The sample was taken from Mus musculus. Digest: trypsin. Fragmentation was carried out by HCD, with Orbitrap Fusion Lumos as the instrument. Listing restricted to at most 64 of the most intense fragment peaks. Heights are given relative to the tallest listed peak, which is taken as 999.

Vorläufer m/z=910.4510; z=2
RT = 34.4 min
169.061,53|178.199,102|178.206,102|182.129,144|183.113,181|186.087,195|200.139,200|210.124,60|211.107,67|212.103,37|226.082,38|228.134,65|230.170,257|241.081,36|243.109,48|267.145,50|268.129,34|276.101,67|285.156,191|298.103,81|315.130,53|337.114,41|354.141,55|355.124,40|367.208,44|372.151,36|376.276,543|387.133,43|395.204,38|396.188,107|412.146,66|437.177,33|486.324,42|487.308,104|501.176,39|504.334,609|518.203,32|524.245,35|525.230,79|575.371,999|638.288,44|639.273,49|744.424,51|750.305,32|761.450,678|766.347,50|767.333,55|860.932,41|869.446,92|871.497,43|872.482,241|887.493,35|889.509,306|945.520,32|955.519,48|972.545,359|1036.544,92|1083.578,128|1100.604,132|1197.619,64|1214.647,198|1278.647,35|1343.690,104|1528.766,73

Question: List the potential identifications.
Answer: QVGQENQM[+15.9949]QWAQK[+229.1629]
Confidence: very high

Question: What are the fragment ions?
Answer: 575.371 -> y3 | 761.450 -> y4 | 504.334 -> y2 | 376.276 -> y1 | 972.545 -> y6-64 | 889.509 -> y5 | 230.170 -> tag ion | 872.482 -> y5-17 | 200.139 -> a2 | 1214.647 -> y8-64 | 186.087 -> internal-GQ | 285.156 -> b3 | 1100.604 -> y7-64 | 396.188 -> b4-17 | 487.308 -> y2-17 | 1343.690 -> y9-64 | 1036.544 -> y6 | 525.230 -> b5-17 | 1528.766 -> y11-64 | 211.107 -> b2-17 | 276.101 -> internal-QM[+15.9949] | 228.134 -> b2 | 210.124 -> b2-18 | 767.333 -> b7-17 | 354.141 -> internal-QEN-18 | 315.130 -> internal-GQE | 744.424 -> y4-17 | 267.145 -> b3-18 | 766.347 -> b7-18 | 639.273 -> b6-17 | 243.109 -> internal-NQ | 638.288 -> b6-18 | 486.324 -> y2-18 | 395.204 -> b4-18 | 372.151 -> internal-QEN | 524.245 -> b5-18 | 1278.647 -> y8 | 268.129 -> b3-17 | 518.203 -> internal-NQM[+15.9949]Q

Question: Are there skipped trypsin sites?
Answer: Missed cleavages: none.